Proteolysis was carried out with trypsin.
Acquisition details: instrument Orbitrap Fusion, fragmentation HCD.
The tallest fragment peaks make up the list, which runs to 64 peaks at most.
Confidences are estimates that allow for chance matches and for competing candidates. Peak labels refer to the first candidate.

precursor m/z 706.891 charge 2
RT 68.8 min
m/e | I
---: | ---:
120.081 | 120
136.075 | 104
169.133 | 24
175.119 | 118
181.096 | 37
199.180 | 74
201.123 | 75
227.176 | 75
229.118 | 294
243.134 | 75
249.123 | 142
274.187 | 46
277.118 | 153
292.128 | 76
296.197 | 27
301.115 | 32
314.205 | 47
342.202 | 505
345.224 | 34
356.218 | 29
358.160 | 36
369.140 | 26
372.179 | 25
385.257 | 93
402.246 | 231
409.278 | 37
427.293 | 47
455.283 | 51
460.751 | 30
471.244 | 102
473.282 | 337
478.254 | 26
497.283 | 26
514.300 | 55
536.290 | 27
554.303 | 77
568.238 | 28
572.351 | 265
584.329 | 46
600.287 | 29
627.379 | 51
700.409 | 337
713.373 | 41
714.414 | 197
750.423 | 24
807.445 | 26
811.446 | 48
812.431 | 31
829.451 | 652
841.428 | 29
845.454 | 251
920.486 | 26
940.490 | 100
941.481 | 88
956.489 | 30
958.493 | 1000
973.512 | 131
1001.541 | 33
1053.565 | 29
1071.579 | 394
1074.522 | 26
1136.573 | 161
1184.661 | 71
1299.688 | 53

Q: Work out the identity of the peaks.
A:
175.119: y1
199.180: internal LL-CO
201.123: a2
227.176: internal LL
229.118: b2
243.134: internal LE
274.187: y2
314.205: a3
342.202: b3
345.224: y3
356.218: internal LLE
402.246: y4
427.293: a4
455.283: b4
471.244: internal DLLE
473.282: y5
536.290: y10++
572.351: y6
584.329: b5
700.409: y7
713.373: b6
811.446: y8-H2O
812.431: y8-NH3
829.451: y8
841.428: b7
940.490: b8
958.493: y9
1053.565: y10-H2O
1071.579: y10
1184.661: y11
1299.688: y12

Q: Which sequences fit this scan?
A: LDLLEEQVAGAVR
Est. probability: 0.99
Likely interfering peptide: FEYQMSLEPIR, charge 2, m/z 706.85; its peaks: b2 277.118, y3 385.257, y4 514.300, b4 568.238, y5 627.379, y6 714.414, y7 845.454, y8 973.512, y9 1136.573